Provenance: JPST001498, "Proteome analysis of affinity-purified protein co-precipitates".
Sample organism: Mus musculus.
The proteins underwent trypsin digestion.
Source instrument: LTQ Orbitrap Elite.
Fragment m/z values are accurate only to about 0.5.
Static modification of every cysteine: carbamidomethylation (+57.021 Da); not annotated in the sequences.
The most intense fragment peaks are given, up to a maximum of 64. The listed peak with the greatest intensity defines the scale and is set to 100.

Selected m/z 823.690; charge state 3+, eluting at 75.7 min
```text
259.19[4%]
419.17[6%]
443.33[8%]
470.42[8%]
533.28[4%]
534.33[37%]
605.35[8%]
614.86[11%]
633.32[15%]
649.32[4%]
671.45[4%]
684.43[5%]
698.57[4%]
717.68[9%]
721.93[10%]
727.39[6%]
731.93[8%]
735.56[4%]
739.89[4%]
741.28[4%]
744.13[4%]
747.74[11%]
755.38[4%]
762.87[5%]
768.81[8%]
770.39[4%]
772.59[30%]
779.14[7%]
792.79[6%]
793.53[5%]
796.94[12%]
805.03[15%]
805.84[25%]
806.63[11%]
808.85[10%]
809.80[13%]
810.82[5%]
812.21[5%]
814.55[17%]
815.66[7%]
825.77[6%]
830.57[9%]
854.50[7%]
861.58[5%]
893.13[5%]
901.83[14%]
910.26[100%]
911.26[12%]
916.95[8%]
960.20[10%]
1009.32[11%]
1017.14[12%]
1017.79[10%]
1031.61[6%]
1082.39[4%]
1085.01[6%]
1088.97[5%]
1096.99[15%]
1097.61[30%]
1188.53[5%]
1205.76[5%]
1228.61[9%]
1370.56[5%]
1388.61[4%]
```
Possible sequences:
1. EM[Oxidation]CDVCDTTIFNLHWVCPR (99%)
Molecular formula: C104H157N29O33S4; Cleavages seen: 9 of 18; Protein match: Lysine-specific demethylase 3A (Kdm3a, Q6PCM1); Position in protein: 660-678; Taxon: Mus musculus; Order not fixed by the main ion series: E1-M2, D4-V5, C6-D7, N12-L13, H14-R19
Fragment ions: 910.26: y14²⁺ | 534.33: b4-H2O | 772.59: y12²⁺ | 1096.99: y17²⁺ | 633.32: b5-H2O | 1017.14: y16²⁺ | 1009.32: b8-H2O | 614.86: y9²⁺ | 721.93: y11²⁺ | 1228.61: y9 | 854.50: y6 | 419.17: b3-H2O | 1370.56: b11-H2O | 671.45: y10²⁺ | 1388.61: b11 | 259.19: b2-H2O